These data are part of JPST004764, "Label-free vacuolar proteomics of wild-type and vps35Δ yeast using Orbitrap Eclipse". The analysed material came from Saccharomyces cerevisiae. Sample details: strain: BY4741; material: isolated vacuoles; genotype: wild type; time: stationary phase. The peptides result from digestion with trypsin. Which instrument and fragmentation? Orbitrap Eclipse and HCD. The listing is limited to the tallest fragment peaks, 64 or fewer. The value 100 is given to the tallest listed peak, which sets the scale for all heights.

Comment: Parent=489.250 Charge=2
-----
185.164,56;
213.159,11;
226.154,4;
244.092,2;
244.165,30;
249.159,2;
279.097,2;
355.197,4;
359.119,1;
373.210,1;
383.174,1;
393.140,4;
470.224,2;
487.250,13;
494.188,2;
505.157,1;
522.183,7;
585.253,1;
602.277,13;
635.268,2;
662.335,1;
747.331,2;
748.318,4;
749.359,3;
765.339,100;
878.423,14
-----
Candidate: VIYDNEPK - 0.99
Modifications: none | Molecular formula: C44H68N10O15 | Intensity explained: 96% | Cleavages seen: 6 of 7 | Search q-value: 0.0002 | From protein: Aminopeptidase Y (APE3, P37302) | Position in protein: 231-238 | Protein's organism: Saccharomyces cerevisiae
Peaks accounted for:
-----
185.164,56 <a2+>;
213.159,11 <b2+>;
226.154,4 <y2-H2O+>;
244.092,2 <int NE>;
244.165,30 <y2+>;
249.159,2 <unassigned>;
279.097,2 <int YD>;
355.197,4 <y3-H2O+>;
359.119,1 <int DNE>;
373.210,1 <y3+>;
383.174,1 <y6++>;
393.140,4 <int YDN>;
470.224,2 <y4-NH3+>;
487.250,13 <y4+>;
494.188,2 <unassigned>;
505.157,1 <unassigned>;
522.183,7 <int YDNE>;
585.253,1 <y5-NH3+>;
602.277,13 <y5+>;
635.268,2 <unassigned>;
662.335,1 <unassigned>;
747.331,2 <y6-H2O+>;
748.318,4 <y6-NH3+>;
749.359,3 <unassigned>;
765.339,100 <y6+>;
878.423,14 <y7+>
-----